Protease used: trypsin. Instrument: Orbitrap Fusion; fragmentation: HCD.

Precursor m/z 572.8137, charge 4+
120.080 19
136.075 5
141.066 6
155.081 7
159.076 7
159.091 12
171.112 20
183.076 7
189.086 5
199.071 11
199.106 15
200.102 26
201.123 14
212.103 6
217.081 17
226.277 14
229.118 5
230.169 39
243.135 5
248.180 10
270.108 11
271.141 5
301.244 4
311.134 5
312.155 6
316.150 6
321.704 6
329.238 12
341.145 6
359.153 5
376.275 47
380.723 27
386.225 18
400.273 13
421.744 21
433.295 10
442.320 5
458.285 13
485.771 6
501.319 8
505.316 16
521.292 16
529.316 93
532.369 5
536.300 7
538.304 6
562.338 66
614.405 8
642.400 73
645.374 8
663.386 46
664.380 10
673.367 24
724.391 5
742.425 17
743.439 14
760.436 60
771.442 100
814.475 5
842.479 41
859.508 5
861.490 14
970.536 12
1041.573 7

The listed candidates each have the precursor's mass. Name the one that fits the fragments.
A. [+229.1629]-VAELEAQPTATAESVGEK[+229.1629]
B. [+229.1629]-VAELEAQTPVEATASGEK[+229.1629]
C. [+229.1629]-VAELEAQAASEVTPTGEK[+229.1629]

The answer is C.

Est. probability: 99%
Matched peaks:
141.066,internal-AS-H2O
159.076,internal-AS
171.112,internal-TP-CO
189.086,internal-SE-CO
199.071,internal-SE-H2O
199.106,internal-TP
200.102,internal-AQ
201.123,internal-VT
217.081,internal-SE
229.118,internal-EV
230.169,cleaved tag
243.135,internal-EL
271.141,internal-AQA
301.244,a_1
316.150,internal-SEV
329.238,b_1
359.153,internal-AASE
376.275,y_1
380.723,y_5²⁺
400.273,b_2
501.319,a_3
505.316,y_2
529.316,b_3
536.300,y_8-H2O²⁺
562.338,y_3
614.405,a_4
642.400,b_4
645.374,y_4-H2O
663.386,y_4
742.425,y_5-H2O
760.436,y_5
771.442,b_5
842.479,b_6
861.490,y_6
970.536,b_7
1041.573,b_8